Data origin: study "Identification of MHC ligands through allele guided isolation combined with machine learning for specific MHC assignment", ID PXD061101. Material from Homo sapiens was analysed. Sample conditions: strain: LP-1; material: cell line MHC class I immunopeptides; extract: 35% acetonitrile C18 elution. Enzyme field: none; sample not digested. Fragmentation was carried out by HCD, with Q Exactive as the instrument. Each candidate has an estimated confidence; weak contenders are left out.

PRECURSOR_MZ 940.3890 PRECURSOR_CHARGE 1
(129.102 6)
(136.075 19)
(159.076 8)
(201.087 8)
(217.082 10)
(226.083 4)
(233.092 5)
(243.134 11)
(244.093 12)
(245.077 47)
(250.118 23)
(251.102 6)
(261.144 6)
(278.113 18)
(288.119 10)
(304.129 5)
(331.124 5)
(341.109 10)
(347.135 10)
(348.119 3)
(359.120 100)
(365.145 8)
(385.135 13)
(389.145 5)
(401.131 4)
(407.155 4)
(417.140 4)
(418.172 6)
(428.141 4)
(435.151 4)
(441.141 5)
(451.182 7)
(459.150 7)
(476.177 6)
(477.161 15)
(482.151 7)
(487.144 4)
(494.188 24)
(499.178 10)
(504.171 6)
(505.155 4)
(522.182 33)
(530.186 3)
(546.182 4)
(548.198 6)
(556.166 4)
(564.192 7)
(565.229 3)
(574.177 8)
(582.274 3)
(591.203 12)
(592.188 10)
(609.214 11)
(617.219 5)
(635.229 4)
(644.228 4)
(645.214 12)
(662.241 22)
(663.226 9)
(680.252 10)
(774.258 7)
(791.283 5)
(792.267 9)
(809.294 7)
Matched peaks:
- 136.08: Y immonium
- 159.08: int. SA
- 201.09: int. AE
- 217.08: a2
- 226.08: int. EN-H2O
- 233.09: int. YS-H2O
- 243.13: y2-H2O
- 244.09: int. EN
- 245.08: b2
- 250.12: int. NY-CO
- 251.10: int. YS
- 261.14: y2
- 278.11: int. NY
- 288.12: int. SAE
- 331.12: a3
- 347.14: int. NYS-H2O
- 359.12: b3
- 365.15: int. NYS
- 389.15: int. ENY-H2O
- 407.16: int. ENY
- 451.18: int. YSAE
- 494.19: a4
- 504.17: b4-H2O
- 505.16: b4-NH3
- 522.18: b4
- 582.27: y5
- 591.20: b5-H2O
- 592.19: b5-NH3
- 609.21: b5
- 662.24: b6-H2O
- 663.23: b6-NH3
- 680.25: b6
- 791.28: b7-H2O
- 792.27: b7-NH3
- 809.29: b7
Peptide call: DENYSAEL [0.99]
Modifications: none; Error: -0.5 ppm; Explained intensity: 73%; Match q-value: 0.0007; Order not shown by the fragments: D1-E2